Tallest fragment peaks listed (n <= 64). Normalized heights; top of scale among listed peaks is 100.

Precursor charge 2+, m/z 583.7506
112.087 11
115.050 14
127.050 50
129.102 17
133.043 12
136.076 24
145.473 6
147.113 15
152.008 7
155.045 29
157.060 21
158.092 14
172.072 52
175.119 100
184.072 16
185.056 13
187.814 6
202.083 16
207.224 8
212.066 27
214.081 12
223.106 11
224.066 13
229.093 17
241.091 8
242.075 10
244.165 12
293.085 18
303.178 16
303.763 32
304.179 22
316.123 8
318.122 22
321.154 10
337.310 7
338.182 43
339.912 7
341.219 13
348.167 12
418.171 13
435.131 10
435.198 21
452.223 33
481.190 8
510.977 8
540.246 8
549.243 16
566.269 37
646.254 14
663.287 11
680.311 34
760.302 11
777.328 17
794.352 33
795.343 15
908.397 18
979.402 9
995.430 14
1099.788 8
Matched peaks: y1 +R at 175.119 | y2 +Y at 338.182 | y3 +N at 452.223 | y4 +N at 566.269 | y5 +N at 680.311 | y6 +N at 794.352 | y7 +N at 908.397 | y8 +S at 995.430 | b2 +GN at 172.072 | y1-NH3 at 158.092 | y2-NH3 at 321.154 | y3-NH3 at 435.198 | y4-NH3 at 549.243 | y5-NH3 at 663.287 | y6-NH3 at 777.328 | b2-NH3 at 155.045 | b3-H2O at 241.091 | b3-NH3 at 242.075 | int(NS-H2O) at 184.072 | int(NS) at 202.083 | int(NN) at 229.093 | int(NSN) at 316.123 | Imm-R-NH3 at 112.087 | Imm-Y at 136.076
Match: GNSNNNNNYR
Est. probability: 0.99
Molecular formula: C44H67N19O19 | Precursor mass error: +0.5 ppm | Share of listed intensity explained: 54% | Bond coverage: 8 of 9 | From protein: Maternal protein exuperantia (exu, P28750) | Position in protein: 410-419 | Protein's organism: Drosophila melanogaster | Order not shown by the fragments: G1-N2

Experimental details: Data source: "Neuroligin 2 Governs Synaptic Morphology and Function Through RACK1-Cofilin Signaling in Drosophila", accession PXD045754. The specimen is from Drosophila melanogaster. Experimental condition: extract: affinity pull-down. The proteins had been digested by trypsin. Acquisition: HCD on Q Exactive.